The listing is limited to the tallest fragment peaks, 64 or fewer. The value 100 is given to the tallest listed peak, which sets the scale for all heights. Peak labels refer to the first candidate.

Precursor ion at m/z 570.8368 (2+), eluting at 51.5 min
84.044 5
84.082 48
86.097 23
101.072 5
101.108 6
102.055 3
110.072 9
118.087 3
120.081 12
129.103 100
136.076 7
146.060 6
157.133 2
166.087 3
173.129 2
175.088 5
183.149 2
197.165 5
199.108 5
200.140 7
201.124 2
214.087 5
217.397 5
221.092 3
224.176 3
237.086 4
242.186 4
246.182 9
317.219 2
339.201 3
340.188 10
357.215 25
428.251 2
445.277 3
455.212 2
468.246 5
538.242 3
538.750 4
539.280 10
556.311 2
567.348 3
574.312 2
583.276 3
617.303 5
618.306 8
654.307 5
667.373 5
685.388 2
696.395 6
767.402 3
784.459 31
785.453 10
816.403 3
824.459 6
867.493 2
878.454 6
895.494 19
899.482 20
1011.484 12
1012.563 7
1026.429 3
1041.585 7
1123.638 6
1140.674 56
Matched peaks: 118.087 is y1, 246.182 is y2, 317.219 is y3, 445.277 is y4, 574.312 is y5, 784.459 is y7, 899.482 is y8, 1012.563 is y9, 242.186 is b2, 357.215 is b3, 567.348 is b5, 696.395 is b6, 824.459 is b7, 895.494 is b8, 428.251 is y4-NH3, 556.311 is y5-H2O, 224.176 is b2-H2O, 339.201 is b3-H2O, 340.188 is b3-NH3, 878.454 is b8-NH3, 101.108 is a1, 867.493 is a8, 455.212 is internal-DPLE, 468.246 is internal-PLEQ, 539.280 is internal-PLEQA, 84.044 is imm. E-H2O, 84.082 is imm. K-NH3, 86.097 is imm. L/I, 101.072 is imm. Q, 102.055 is imm. E
ID: KLDPLEQAKV (confidence 99%)
Mods: none
Formula: C51H89N13O16
Theoretical neutral mass: 1139.6550 Da
Share of listed intensity explained: 46%
From protein: Nuclear nucleic acid-binding protein C1D (C1D, Q13901)
Taxon: Homo sapiens
Neutral mass: 1139.659 Da
Order not fixed by the main ion series: P4-L5

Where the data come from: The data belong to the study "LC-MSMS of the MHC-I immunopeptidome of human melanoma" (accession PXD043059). The sample under study is from Homo sapiens. Experimental condition: extract: MHC class I immunoprecipitated peptides. No enzymatic digestion preceded the measurement of these peptides. Instrument | orbitrap.